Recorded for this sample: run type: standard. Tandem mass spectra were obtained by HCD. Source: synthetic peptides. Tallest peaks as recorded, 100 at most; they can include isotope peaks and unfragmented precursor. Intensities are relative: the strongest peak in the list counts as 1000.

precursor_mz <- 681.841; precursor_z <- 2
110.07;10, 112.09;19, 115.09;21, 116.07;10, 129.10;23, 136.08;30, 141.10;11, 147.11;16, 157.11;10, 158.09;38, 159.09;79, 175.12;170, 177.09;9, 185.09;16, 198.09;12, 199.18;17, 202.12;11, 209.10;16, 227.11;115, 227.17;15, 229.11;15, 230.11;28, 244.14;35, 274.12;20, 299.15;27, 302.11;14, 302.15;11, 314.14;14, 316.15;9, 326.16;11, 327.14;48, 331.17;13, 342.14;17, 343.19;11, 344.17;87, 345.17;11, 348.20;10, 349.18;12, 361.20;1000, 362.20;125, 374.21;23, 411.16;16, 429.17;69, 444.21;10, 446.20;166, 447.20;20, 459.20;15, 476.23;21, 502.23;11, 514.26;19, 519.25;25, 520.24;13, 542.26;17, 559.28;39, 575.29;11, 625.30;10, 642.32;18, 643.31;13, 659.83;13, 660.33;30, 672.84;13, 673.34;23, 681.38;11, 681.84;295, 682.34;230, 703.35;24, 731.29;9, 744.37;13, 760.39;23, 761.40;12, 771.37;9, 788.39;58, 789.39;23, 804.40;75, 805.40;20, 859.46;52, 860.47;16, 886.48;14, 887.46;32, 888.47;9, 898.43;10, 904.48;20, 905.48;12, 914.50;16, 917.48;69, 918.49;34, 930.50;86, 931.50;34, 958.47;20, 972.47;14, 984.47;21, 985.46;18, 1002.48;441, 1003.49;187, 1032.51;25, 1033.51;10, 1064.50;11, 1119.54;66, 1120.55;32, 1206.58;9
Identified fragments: y1 +R (175.12); y2 +W (361.20); y3 +D (476.23); y4 +V (575.29); y5 +Q (703.35); y6 +T (804.40); y7 +I (917.48); y8 +D (1032.51); y9 +S (1119.54); b2 +SR (244.14); b3 +S (331.17); b4 +D (446.20); b5 +I (559.28); b6 +T (660.33); b7 +Q (788.39); b8 +V (887.46); b9 +D (1002.48); y1-H2O (157.11); y1-NH3 (158.09); y2-NH3 (344.17); y3-NH3 (459.20); b2-NH3 (227.11); b3-NH3 (314.14); b4-NH3 (429.17); b5-NH3 (542.26); b6-H2O (642.32); b6-NH3 (643.31); b9-H2O (984.47); b9-NH3 (985.46); a7 (760.39); a8 (859.46); precursor-H2O++ (672.84); precursor++ (681.84); internal TQ-CO (202.12); internal TQ (230.11); internal DW (302.11); internal SDI (316.15); internal TQVD (444.21); immonium R-NH3 (112.09); immonium W (159.09); y2-NH3 isotope (345.17); y2 isotope (362.20); b4 isotope (447.20); precursor++ isotope (682.34); a7 isotope (761.40); b7 isotope (789.39); y6 isotope (805.40); a8 isotope (860.47); b8 isotope (888.47); y7 isotope (918.49); b9 isotope (1003.49); y8 isotope (1033.51); y9 isotope (1120.55)
Rank 1: SRSDITQVDWR
P(correct): 99%
Modifications: none | Theoretical neutral mass: 1361.6688 Da | Backbone bonds with an ion: 9 of 10 | Observed mass: 1361.667 Da